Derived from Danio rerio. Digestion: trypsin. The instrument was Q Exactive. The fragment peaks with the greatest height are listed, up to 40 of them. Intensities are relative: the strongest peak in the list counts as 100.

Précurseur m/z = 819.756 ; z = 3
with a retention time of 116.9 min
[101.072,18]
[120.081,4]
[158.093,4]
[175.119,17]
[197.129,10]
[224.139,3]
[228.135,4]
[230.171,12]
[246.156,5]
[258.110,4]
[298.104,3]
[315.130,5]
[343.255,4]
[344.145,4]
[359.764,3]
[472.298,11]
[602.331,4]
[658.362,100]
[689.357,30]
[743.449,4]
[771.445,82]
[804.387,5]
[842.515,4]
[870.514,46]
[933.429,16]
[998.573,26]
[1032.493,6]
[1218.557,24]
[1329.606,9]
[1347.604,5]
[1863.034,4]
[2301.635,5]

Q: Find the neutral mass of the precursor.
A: The neutral mass is 2456.246 Da, from (m/z − 1.00728) × 3.

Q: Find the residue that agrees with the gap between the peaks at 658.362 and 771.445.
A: The two peaks differ by 113.083; this matches leucine or isoleucine (L/I), residue mass 113.084.

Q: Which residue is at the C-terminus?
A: Arginine, symbol R.

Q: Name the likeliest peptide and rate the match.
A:
  [+229.1629]-LEADLVQIQGEVEDSVQEAR - confident, 99%

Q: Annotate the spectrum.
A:
101.072: imm. Q
158.093: y1-NH3
175.119: y1
228.135: internal-VQ
230.171: cleaved tag
246.156: y2
258.110: internal-QE
315.130: internal-QGE
343.255: b1
344.145: internal-VED
472.298: b2
602.331: y5
658.362: b4
689.357: y6
743.449: a5
771.445: b5
804.387: y7
842.515: a6
870.514: b6
933.429: y8
998.573: b7
1032.493: y9
1218.557: y11

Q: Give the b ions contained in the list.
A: b1, b2, b4, b5, b6 and b7.

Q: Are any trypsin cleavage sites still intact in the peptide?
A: No, none.